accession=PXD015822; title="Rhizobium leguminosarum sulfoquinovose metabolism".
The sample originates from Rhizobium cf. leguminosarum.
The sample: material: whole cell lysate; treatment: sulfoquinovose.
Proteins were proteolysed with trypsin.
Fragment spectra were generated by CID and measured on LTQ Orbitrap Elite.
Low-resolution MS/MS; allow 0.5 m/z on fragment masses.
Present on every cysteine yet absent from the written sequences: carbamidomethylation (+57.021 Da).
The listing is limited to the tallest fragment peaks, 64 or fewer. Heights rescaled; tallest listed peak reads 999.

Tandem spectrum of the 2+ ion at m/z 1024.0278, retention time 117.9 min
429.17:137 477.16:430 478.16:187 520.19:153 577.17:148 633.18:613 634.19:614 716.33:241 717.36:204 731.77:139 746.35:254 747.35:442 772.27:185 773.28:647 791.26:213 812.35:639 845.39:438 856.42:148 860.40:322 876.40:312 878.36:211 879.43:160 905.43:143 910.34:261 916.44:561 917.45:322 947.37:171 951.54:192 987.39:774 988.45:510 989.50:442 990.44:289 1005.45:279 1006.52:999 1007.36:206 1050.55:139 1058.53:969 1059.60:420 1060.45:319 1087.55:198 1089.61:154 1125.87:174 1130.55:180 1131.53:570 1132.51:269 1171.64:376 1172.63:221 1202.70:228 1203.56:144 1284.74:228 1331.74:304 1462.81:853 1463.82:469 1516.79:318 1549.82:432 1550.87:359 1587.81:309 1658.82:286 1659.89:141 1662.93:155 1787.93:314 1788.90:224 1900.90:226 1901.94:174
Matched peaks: 716.33 y7; 845.39 y8 +E; 916.44 y9 +A; 987.39 y10 +A; 1058.53 y11 +A; 1171.64 y12 +I; 1284.74 y13 +L; 634.19 b5; 876.40 b7 +EL; 1131.53 b10 +IAA; 1202.70 b11 +A; 1331.74 b12 +E; 1516.79 b14 +NA; 1587.81 b15 +A; 1658.82 b16 +A; 1787.93 b17 +E; 1900.90 b18 +L; 917.45 y9+i; 988.45 y10+i; 1059.60 y11+i; 1132.51 b10+i; 1172.63 y12+i; 1203.56 b11+i; 1659.89 b16+i; 1788.90 b17+i; 1901.94 b18+i
Assignment: IEDYLELIAAAENAAAELK [very strong, 99%]
Mods: none | Chemical formula: C91H147N21O32 | Precursor mass error: -5.4 ppm | Bond coverage: 13 of 18 | Observed mass: 2046.041 Da